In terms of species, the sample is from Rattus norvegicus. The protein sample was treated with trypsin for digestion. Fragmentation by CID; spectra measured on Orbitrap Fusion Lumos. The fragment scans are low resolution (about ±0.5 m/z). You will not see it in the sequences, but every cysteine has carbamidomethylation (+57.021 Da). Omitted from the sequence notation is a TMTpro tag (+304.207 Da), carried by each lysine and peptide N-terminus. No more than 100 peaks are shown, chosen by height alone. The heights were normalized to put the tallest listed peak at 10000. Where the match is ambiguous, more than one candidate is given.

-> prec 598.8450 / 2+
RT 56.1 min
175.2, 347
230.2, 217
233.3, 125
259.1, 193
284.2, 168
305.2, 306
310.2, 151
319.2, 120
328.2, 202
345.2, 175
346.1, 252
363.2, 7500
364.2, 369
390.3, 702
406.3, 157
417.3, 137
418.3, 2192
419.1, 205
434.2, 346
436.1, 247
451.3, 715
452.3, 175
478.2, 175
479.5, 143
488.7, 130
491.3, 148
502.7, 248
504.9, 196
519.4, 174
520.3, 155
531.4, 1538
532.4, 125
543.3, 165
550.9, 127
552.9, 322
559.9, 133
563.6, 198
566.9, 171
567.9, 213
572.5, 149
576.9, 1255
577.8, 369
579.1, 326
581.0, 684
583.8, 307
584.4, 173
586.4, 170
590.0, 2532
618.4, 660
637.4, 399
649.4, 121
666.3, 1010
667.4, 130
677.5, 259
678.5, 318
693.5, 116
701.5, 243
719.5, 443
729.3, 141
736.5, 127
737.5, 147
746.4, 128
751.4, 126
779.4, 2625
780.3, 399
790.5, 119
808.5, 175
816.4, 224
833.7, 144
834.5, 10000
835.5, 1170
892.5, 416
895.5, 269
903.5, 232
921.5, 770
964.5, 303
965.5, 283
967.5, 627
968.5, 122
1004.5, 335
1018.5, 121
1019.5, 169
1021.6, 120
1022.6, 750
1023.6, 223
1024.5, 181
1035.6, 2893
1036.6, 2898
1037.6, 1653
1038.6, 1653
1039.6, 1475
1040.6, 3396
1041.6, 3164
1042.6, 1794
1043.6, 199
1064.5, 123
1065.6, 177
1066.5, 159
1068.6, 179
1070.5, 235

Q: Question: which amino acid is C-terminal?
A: Arginine (R)

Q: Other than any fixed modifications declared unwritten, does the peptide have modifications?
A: None.

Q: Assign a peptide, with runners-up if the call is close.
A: LLSTDSTR (near certain)

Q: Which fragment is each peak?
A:
- 834.5: b5
- 363.2: y3
- 779.4: y7
- 590.0: p-H2O^2
- 418.3: b1
- 531.4: b2
- 835.5: b5 13C
- 666.3: y6
- 921.5: b6
- 1022.6: b7
- 618.4: b3
- 719.5: b4
- 780.3: y7 13C
- 364.2: y3 13C
- 175.2: y1
- 1004.5: b7-H2O
- 346.1: y3-NH3
- 701.5: b4-H2O
- 903.5: b6-H2O
- 816.4: b5-H2O
- 1023.6: b7 13C
- 419.1: b1 13C
- 667.4: y6 13C
- 532.4: b2 13C

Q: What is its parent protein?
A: Amino acid transporter heavy chain SLC3A2 (Slc3a2, Q794F9), residues 490 to 497.

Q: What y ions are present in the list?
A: y1, y3, y6 and y7.

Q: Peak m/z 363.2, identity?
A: That peak, m/z 363.2, is y3: the last 3 residues (STR), charge 1+.

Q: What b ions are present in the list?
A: b1, b2, b3, b4, b5, b6 and b7.